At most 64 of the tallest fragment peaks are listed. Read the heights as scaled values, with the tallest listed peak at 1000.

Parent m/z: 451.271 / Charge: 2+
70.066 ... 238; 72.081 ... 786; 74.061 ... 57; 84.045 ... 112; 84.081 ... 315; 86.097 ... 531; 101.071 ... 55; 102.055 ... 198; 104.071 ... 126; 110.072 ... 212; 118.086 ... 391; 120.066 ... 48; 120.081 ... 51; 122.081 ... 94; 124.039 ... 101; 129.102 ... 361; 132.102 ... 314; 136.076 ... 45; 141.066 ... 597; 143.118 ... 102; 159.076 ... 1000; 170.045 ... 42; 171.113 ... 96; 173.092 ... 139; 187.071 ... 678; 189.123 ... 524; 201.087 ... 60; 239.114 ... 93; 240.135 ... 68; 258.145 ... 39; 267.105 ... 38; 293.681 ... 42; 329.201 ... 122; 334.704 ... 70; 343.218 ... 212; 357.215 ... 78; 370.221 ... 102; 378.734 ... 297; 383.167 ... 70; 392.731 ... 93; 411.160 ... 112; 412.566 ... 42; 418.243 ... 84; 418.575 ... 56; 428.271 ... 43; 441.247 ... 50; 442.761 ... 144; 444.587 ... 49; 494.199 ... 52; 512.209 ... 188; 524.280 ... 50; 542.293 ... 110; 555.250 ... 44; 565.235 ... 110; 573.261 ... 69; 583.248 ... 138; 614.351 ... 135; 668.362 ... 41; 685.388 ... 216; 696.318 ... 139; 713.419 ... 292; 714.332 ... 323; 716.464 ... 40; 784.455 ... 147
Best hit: KEKEVVAV (0.98)
Mods: none; Molecular formula: C40H72N10O13; Calculated mass: 900.5280 Da; Observed mass: 900.527 Da
Interpreted peaks: 72.081 imm(V) | 84.045 imm(E-H2O) | 84.081 imm(K-NH3) | 102.055 imm(E) | 118.086 y1+ | 171.113 y2-H2O+ | 189.123 y2+ | 240.135 b2-H2O+ | 258.145 b2+ | 357.215 b6++ | 392.731 b7++ | 442.761 p-NH3++ | 614.351 b5+ | 713.419 b6+ | 784.455 b7+

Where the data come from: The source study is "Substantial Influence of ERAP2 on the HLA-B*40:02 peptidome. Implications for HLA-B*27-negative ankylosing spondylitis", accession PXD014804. organism=Homo sapiens. Sample details: strain: HMy2.C1R transfected with HLA-B*40:02; material: B lymphoblastoid cells; extract: HLA class I-bound peptides (W6/32 immunoaffinity, acid elution). Sample preparation did not include digestion with a protease. MS instrument: Q Exactive | fragmentation: HCD.